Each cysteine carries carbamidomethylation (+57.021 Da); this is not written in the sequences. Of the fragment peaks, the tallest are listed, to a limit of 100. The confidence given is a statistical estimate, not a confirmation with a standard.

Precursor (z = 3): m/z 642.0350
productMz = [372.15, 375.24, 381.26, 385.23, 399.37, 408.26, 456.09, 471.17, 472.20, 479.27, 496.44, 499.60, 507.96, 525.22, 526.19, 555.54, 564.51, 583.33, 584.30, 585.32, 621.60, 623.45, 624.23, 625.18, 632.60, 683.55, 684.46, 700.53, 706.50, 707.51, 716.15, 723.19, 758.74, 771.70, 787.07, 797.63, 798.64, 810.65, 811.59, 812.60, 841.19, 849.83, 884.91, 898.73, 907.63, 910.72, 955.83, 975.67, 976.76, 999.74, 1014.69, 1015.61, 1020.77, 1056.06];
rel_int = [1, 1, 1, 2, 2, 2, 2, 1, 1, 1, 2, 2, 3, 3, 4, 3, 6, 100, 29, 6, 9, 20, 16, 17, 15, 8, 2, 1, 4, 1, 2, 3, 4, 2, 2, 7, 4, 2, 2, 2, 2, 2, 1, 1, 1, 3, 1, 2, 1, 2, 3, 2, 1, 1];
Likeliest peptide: KVPDLAENFINPAAALLK, probable
Mods: none | Chemical formula: C89H146N22O25 | Monoisotopic mass: 1923.0829 Da | Share of listed intensity explained: 16% | Backbone bonds with an ion: 3 of 17 | Measured neutral mass: 1923.083 Da | Residues the ladder does not order: K1-F9, P12-K18
Peaks accounted for: y7+ = 683.55 | y8+ = 797.63 | y8++ = 399.37 | y9+ = 910.72 | b9+ = 1014.69 | b9++ = 507.96 | b10++ = 564.51 | b11++ = 621.60 | b10-H2O++ = 555.54 | y7+ 13C = 684.46 | y8+ 13C = 798.64 | b9+ 13C = 1015.61

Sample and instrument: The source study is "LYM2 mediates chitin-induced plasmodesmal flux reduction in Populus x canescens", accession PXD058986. Derived from Populus tremula x Populus alba. The sample: strain: INRA 717-1B4; material: leaf; extract: chitin bead affinity pull-down, SDS-PAGE gel slice in-gel tryptic digest. Digest: trypsin. Recorded on LTQ Orbitrap Velos. Expect fragment mass errors of up to 0.5 m/z.